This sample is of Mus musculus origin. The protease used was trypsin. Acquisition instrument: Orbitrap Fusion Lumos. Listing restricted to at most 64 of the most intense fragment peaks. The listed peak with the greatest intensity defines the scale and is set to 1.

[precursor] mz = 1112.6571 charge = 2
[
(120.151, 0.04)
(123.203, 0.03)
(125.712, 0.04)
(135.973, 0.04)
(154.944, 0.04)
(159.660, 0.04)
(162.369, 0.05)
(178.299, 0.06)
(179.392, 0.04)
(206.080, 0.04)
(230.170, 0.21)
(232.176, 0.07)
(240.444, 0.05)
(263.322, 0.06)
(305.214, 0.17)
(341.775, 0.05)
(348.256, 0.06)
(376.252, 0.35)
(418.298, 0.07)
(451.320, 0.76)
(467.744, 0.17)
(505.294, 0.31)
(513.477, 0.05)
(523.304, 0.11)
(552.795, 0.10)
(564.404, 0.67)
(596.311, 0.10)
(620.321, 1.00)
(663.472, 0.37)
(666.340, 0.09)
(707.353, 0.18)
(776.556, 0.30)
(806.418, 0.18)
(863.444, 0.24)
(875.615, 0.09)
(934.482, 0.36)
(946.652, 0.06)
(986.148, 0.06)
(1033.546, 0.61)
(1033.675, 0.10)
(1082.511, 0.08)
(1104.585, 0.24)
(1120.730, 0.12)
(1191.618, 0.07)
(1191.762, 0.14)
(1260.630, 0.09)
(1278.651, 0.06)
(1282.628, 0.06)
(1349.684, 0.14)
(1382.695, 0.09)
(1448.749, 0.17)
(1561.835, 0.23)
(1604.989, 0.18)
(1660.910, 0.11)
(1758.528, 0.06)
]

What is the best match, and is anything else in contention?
{"[TMTpro]-AEN[Deamidated]SVGAVASSAVLVIK[TMTpro]": "99%"}

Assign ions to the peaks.
620.321 [b3]; 451.320 [y1]; 564.404 [y2]; 1033.546 [b8]; 663.472 [y3]; 934.482 [b7]; 376.252 [b1]; 505.294 [b2]; 776.556 [y4]; 863.444 [b6]; 1104.585 [b9]; 1561.835 [b14]; 1604.989 [y14]; 806.418 [b5]; 707.353 [b4]; 1448.749 [b13]; 305.214 [cleaved tag]; 1191.762 [y9]; 1349.684 [b12]; 1120.730 [y8]; 1660.910 [b15]; 875.615 [y5]; 1260.630 [b11-H2O]; 1191.618 [b10]; 1278.651 [b11]; 946.652 [y6]; 348.256 [a1]

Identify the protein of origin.
Titin (Ttn, A2ASS6), residues 7982 to 7998.

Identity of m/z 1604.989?
Identity of m/z 1604.989: y14 - the last 14 residues (SVGAVASSAVLVIK), charge 1+.

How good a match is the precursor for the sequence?
Calc. m/z 1112.6558, error +1.1 ppm.